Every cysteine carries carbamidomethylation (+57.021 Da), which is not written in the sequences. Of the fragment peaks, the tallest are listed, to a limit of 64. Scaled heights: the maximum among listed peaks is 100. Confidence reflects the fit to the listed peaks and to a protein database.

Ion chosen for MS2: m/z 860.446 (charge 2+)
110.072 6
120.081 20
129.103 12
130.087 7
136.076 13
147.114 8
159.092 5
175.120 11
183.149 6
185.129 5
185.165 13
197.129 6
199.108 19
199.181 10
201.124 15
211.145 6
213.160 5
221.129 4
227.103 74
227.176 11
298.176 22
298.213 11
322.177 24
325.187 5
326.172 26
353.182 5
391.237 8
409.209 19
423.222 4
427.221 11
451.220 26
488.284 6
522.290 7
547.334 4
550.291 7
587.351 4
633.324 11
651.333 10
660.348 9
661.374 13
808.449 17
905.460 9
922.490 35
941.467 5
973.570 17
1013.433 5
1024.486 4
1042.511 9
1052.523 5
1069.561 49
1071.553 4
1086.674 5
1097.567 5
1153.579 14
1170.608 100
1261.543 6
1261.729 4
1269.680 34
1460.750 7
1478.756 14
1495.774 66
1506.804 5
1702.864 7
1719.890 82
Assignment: [Gln->pyro-Glu]-QLPEVTFNFNRPFK, confident, 99%
Modified residues: cyclisation to pyroglutamate on the N-terminus; Calculated monoisotopic mass: 1718.8780 Da; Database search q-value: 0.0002
Fragment ions:
110.072 6 unknown
120.081 20 immonium F
129.103 12 y1-H2O
130.087 7 y1-NH3
136.076 13 unknown
147.114 8 y1
159.092 5 unknown
175.120 11 unknown
183.149 6 internal LP-CO
185.129 5 unknown
185.165 13 unknown
197.129 6 a2
199.108 19 internal PE-CO
199.181 10 unknown
201.124 15 internal VT
211.145 6 internal LP
213.160 5 unknown
221.129 4 unknown
227.103 74 internal PE
227.176 11 unknown
298.176 22 unknown
298.213 11 unknown
322.177 24 b3
325.187 5 unknown
326.172 26 internal PEV
353.182 5 unknown
391.237 8 y3
409.209 19 unknown
423.222 4 a4
427.221 11 internal PEVT
451.220 26 b4
488.284 6 unknown
522.290 7 a5
547.334 4 y4
550.291 7 b5
587.351 4 unknown
633.324 11 b6-H2O
651.333 10 b6
660.348 9 unknown
661.374 13 y5
808.449 17 y6
905.460 9 y7-NH3
922.490 35 y7
941.467 5 unknown
973.570 17 unknown
1013.433 5 unknown
1024.486 4 unknown
1042.511 9 unknown
1052.523 5 y8-NH3
1069.561 49 y8
1071.553 4 unknown
1086.674 5 unknown
1097.567 5 unknown
1153.579 14 y9-NH3
1170.608 100 y9
1261.543 6 unknown
1261.729 4 unknown
1269.680 34 y10
1460.750 7 unknown
1478.756 14 y12-NH3
1495.774 66 y12
1506.804 5 unknown
1702.864 7 unknown
1719.890 82 precursor

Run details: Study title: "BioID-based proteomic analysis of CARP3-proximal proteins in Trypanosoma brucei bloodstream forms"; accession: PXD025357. The sample was sourced from Trypanosoma brucei. Recorded for this sample: material: cells; time: bloodstream form. enzyme=trypsin. Mass spectrometer: Q Exactive. Fragments with a clear isotope pattern were recalculated as singly charged ions.